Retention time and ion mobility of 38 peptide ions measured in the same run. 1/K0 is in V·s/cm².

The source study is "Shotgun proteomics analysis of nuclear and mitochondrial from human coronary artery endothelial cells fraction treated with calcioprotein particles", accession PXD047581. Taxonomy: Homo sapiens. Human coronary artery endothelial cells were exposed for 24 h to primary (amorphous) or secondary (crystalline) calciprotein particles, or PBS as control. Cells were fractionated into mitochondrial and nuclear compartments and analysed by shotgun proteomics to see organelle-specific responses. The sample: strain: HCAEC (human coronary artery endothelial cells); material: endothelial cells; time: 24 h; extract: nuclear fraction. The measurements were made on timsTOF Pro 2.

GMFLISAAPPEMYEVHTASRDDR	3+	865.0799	37.5	0.986
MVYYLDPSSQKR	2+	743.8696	18.5	1.018
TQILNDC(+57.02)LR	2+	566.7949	19.1	0.902
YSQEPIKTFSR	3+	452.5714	13.6	0.759
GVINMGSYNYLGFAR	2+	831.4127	41.4	1.078
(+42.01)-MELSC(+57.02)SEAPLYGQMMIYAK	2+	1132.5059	50.8	1.257
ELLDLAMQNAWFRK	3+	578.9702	43.7	0.844
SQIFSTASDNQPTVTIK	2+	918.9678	27.2	1.113
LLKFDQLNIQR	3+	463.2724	28.7	0.758
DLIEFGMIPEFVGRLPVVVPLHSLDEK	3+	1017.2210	53.0	1.095
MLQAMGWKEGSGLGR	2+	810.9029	24.3	1.112
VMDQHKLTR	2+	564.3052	7.2	0.907
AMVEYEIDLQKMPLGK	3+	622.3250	37.5	0.879
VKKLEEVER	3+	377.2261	7.3	0.737
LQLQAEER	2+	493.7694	12.0	0.846
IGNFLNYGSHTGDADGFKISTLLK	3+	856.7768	41.5	1.108
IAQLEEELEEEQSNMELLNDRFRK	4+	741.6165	41.4	0.902
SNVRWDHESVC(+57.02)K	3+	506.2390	8.8	0.819
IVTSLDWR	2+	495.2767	28.0	0.810
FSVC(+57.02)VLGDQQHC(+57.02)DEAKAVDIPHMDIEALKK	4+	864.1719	36.3	1.071
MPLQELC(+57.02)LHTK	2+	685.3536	23.9	0.990
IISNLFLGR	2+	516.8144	34.1	0.848
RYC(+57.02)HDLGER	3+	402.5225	7.0	0.731
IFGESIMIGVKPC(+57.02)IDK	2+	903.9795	36.8	1.205
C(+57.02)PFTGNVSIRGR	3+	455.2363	15.0	0.799
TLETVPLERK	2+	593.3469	14.3	0.928
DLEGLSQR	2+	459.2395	14.3	0.787
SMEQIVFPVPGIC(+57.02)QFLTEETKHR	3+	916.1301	49.0	1.030
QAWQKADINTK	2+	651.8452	9.9	0.989
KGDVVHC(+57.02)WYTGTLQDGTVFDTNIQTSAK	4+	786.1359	36.3	1.042
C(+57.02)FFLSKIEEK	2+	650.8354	25.5	0.985
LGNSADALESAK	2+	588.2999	12.7	0.907
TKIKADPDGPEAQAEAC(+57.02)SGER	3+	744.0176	10.4	0.903
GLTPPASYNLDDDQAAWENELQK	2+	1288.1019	39.8	1.279
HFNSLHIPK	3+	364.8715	12.2	0.725
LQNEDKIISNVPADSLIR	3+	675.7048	31.7	0.867
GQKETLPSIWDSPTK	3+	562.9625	25.4	0.836
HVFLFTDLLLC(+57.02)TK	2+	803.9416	48.5	1.077